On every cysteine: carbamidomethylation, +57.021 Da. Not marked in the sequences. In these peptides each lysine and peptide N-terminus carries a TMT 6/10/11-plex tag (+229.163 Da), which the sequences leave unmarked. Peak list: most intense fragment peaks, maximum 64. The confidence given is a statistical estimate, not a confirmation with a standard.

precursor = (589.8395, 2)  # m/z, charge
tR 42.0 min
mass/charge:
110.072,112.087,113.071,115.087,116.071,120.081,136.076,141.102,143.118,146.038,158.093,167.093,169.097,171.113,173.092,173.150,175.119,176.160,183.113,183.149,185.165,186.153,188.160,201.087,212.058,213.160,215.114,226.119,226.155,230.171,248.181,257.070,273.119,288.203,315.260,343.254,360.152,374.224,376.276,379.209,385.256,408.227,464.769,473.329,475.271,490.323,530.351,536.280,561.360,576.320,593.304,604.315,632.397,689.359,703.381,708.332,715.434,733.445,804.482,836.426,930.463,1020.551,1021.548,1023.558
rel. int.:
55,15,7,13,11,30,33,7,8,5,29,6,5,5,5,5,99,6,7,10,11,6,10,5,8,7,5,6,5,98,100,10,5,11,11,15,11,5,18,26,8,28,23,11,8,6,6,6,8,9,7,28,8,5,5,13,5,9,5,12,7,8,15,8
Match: LFAATAAER
Confidence in the match: 99%
PTMs: only the fixed ones; Theoretical neutral mass: 1177.6658 Da; Error: -1.2 ppm; Intensity explained: 36%; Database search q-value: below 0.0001; Protein: Transcriptional regulator, XRE family (Synpcc7942_0940, Q31PP9); Position in protein: 4-12; Measured neutral mass: 1177.664 Da
Interpreted peaks:
- 112.087: imm. R-NH3
- 120.081: imm. F
- 158.093: y1-NH3
- 175.119: y1
- 230.171: whole tag
- 315.260: a1
- 343.254: b1
- 490.323: b2
- 561.360: b3
- 632.397: b4
- 689.359: y7
- 715.434: b5-H2O
- 733.445: b5
- 804.482: b6
- 836.426: y8

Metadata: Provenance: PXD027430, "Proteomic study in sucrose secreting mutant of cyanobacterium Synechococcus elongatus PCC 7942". Taxonomy: Synechococcus elongatus PCC 7942 = FACHB-805. Experimental condition: strain: PCC 7942. Protease: trypsin. Instrument of acquisition: Q Exactive HF.